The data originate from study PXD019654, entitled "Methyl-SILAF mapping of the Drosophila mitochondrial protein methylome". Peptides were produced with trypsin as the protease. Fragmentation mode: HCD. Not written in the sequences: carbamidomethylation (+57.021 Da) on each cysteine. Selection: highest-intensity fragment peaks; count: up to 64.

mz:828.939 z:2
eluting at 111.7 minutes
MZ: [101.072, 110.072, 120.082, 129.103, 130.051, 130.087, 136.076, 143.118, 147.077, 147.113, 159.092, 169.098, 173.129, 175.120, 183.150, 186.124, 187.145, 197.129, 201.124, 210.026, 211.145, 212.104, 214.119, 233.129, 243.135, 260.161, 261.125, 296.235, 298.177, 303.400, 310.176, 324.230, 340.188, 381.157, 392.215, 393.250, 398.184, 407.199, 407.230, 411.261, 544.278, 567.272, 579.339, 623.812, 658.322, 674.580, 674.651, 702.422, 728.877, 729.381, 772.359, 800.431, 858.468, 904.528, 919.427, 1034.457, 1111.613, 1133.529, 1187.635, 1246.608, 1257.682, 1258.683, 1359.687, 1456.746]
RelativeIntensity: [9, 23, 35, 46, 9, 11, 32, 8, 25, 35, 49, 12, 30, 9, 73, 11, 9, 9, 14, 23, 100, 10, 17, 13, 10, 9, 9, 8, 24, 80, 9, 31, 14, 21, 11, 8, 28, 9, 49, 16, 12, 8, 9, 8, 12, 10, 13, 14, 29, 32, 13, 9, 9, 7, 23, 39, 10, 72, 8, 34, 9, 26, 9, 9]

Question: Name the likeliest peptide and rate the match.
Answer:
1. SLPLIVDFNHESASK: 99%

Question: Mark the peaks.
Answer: imm(H) at 110.072, imm(F) at 120.082, y1-H2O at 129.103, y1-NH3 at 130.087, y1 at 147.113, a2 at 173.129, b2 at 201.124, b3 at 298.177, int LPL at 324.230, y4 at 392.215, b4-H2O at 393.250, b4 at 411.261, y10++ at 567.272, y11++ at 623.812, y6 at 658.322, y13++ at 728.877, y13++ isotope at 729.381, y7 at 772.359, y8 at 919.427, y9 at 1034.457, y10 at 1133.529, y11 at 1246.608, y12 at 1359.687, y13 at 1456.746